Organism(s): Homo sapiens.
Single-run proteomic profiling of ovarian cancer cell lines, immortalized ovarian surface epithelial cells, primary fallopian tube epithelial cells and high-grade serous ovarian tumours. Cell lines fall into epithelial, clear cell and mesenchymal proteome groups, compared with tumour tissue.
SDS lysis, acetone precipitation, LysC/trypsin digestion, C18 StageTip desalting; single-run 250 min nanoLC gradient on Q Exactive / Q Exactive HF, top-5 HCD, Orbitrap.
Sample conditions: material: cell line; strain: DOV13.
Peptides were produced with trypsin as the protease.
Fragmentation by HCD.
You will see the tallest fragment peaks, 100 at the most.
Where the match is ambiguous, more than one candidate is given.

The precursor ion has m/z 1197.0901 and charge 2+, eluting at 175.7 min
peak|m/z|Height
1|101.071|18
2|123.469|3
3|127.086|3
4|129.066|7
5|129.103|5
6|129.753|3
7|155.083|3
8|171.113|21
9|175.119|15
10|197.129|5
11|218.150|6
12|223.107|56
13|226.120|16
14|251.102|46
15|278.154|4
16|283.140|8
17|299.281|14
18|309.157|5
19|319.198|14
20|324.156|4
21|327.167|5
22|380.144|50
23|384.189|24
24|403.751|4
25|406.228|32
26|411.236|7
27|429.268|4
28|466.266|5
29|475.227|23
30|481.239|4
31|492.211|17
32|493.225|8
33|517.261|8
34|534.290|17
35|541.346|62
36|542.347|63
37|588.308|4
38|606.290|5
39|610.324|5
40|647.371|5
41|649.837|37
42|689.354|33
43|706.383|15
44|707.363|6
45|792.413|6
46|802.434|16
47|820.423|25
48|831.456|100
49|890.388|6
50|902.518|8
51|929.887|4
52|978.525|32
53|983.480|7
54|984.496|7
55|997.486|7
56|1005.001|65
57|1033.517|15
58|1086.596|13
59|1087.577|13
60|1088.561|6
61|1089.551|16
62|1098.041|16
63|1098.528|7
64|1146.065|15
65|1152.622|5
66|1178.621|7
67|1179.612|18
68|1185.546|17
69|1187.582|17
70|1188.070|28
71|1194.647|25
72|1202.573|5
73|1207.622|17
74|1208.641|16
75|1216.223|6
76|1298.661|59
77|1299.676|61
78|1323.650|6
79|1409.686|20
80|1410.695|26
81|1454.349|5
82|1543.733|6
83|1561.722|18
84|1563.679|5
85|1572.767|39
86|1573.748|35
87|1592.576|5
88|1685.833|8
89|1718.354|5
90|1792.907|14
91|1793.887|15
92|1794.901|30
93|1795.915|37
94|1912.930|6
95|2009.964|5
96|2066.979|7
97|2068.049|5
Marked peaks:
| m/z | ion |
|---|---|
| 218.150 | y_2 |
| 319.198 | y_3 |
| 406.228 | y_4 |
| 534.290 | y_5 |
| 647.371 | y_6 |
| 831.456 | y_8 |
| 978.525 | y_9 |
| 1207.622 | y_11 |
| 1409.686 | y_13 |
| 1572.767 | y_14 |
| 1685.833 | y_15 |
| 1005.001 | y_18²⁺ |
| 1033.517 | y_19²⁺ |
| 1146.065 | y_21²⁺ |
| 327.167 | b_3 |
| 384.189 | b_4 |
| 481.239 | b_5 |
| 820.423 | b_8 |
| 983.480 | b_9 |
| 1185.546 | b_11 |
| 1561.722 | b_14 |
| 129.103 | y_1-H2O |
| 517.261 | y_5-NH3 |
| 1088.561 | y_10-H2O |
| 1089.551 | y_10-NH3 |
| 309.157 | b_3-H2O |
| 1543.733 | b_14-H2O |
| 171.113 | a_2 |
| 1187.582 | prec-H2O²⁺ |
| 1188.070 | prec-NH3²⁺ |
| 283.140 | int(PQG) |
| 324.156 | int(PPE) |
| 492.211 | int(DTQF) |
| 606.290 | int(PQGPPE) |
| 101.071 | imm(Q) |
| 1410.695 | y_13 13C |
Best hit: TPQGPPEIYSDTQFPSLQSTAK via the M+1 peak [0.90]
Modified residues: none
Formula: C106H162N26O37
Calculated monoisotopic mass: 2391.1594 Da
Intensity explained: 41%
Bonds covered: 15 of 21
Protein: Protein CDV3 homolog (CDV3, Q9UKY7)
Location: 182-203
Organism: Homo sapiens
Neutral mass: 2392.166 Da (M+1 peak)
Residues whose order the peaks leave open: P2-Q3, P6-E7, S10-D11, T12-Q13, P15-S16, A21-K22